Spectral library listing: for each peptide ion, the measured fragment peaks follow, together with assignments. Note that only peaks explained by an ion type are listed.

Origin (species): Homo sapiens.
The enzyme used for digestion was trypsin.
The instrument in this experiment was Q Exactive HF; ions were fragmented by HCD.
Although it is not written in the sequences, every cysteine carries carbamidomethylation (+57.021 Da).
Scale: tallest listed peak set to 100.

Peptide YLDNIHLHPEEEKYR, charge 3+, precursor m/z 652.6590
102.0553; 17 [imm. E] / 110.0716; 26 [imm. H] / 136.0757; 100 [imm. Y] / 175.1192; 26 [y1] / 249.1596; 53 [a2]
277.1542; 10 [b2] / 475.7325; 20 [y7++] / 480.2182; 11 [internal-DNIH] / 669.3372; 14 [y10++] / 840.4084; 33 [y13++]
896.9480; 13 [y14++] / 950.4592; 36 [y7] / 1087.5129; 25 [y8] / 1200.6064; 13 [y9]
Est. probability: 0.99